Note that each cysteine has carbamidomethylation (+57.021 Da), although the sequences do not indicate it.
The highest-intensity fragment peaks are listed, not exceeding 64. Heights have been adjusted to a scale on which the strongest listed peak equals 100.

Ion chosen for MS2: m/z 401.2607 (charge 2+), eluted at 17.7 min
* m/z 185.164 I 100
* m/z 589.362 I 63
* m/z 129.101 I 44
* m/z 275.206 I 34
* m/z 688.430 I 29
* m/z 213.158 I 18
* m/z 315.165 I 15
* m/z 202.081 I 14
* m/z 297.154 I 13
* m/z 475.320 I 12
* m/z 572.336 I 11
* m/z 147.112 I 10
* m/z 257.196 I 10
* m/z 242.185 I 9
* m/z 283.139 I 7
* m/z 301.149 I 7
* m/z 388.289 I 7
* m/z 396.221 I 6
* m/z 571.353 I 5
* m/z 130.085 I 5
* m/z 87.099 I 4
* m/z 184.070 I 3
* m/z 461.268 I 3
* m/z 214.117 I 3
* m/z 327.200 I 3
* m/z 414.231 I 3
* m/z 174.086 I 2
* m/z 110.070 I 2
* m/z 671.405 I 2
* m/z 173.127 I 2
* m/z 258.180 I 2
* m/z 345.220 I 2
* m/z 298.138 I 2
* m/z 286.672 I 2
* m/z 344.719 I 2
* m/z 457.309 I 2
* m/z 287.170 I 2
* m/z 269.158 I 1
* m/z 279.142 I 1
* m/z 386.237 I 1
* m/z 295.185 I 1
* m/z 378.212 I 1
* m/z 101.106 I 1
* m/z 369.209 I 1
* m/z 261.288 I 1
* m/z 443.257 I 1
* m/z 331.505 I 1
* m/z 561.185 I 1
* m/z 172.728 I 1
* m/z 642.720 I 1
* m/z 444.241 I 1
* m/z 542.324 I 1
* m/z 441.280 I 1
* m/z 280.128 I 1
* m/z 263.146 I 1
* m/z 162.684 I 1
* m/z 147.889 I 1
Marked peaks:
y(1) +K 147.11
y(2) +K 275.21
y(3) +I 388.29
y(4) +S 475.32
y(5) +N 589.36
y(5)²⁺ 295.19
y(6) +V 688.43
y(6)²⁺ 344.72
b(2) +LV 213.16
b(3) +N 327.20
b(4) +S 414.23
y(1)-H2O 129.10
y(1)-NH3 130.09
y(2)-H2O 257.20
y(2)-NH3 258.18
y(4)-H2O 457.31
y(5)-H2O 571.35
y(5)-NH3 572.34
y(5)-NH3²⁺ 286.67
y(6)-NH3 671.41
b(4)-H2O 396.22
a(2) 185.16
a(4) 386.24
int NS-CO 174.09
int NS-H2O 184.07
int NS 202.08
int VN 214.12
int IK 242.19
int VNS-H2O 283.14
int NSI-H2O 297.15
int VNS 301.15
int NSI 315.17
int NSIK 443.26
K immonium 101.11
Match: LVNSIKK [0.99]
Mods: none; Formula: C36H68N10O10; Error: -6.4 ppm; Share of listed intensity explained: 93%; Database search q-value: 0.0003; Protein: Peptidase subfamily M23B-like protein (Fjoh_1067, A5FL26); Measured neutral mass: 800.507 Da; Residues whose order the peaks leave open: none

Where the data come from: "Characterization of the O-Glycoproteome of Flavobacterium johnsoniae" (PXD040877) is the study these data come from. The biological material was derived from Flavobacterium johnsoniae UW101. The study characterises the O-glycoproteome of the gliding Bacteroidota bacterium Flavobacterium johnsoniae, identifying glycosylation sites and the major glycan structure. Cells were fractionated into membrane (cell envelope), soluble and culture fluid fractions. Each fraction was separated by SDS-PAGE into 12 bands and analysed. Digestion of the proteins employed trypsin. Instrument used: Orbitrap Fusion Lumos.